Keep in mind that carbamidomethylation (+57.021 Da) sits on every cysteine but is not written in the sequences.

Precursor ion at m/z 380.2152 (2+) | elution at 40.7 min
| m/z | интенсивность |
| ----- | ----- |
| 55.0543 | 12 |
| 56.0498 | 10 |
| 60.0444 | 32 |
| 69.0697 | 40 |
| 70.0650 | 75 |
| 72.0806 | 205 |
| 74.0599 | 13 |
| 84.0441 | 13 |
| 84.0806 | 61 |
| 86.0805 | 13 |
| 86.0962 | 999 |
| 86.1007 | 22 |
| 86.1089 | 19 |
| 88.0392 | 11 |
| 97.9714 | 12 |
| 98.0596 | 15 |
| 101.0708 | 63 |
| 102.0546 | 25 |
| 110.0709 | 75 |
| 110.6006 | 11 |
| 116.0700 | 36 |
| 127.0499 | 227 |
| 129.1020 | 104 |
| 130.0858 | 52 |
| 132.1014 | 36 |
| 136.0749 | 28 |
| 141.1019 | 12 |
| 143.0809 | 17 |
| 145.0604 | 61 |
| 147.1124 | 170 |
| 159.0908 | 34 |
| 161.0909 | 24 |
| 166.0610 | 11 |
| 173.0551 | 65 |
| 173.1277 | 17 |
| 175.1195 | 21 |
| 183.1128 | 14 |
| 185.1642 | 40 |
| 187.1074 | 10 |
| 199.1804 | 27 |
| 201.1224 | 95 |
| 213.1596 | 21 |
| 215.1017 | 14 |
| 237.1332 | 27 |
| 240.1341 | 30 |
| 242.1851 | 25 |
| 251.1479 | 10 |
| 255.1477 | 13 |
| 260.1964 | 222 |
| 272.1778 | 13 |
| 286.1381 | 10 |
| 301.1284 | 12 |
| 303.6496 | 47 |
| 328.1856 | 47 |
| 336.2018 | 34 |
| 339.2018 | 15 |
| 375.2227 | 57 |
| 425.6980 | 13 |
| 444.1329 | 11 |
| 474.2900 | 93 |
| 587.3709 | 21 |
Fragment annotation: imm. V (72.0806), imm. K-NH3 (84.0806), imm. L/I (86.0962), imm. D (88.0392), y1-H2O (129.1020), y1-NH3 (130.0858), a2 (145.0604), y1 (147.1124), b2 (173.0551), int(IV-CO) (185.1642), int(VD-CO) (187.1074), int(IV) (213.1596), int(VD) (215.1017), y2-H2O (242.1851), y2 (260.1964), b3 (286.1381), int(DIV) (328.1856), y3 (375.2227), y4 (474.2900), y5 (587.3709)
What it could be:
- GDIVDIK (strong, 95%)
Modifications: none; Molecular formula: C33H58N8O12; Calculated mass: 758.4174 Da; Matched intensity: 64%; Bonds covered: 5 of 6

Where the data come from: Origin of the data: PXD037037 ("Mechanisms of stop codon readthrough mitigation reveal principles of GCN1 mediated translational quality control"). The study covers Caenorhabditis elegans and Homo sapiens. Digestion protease: trypsin. Mass spectrometer Q Exactive HF, fragmentation HCD.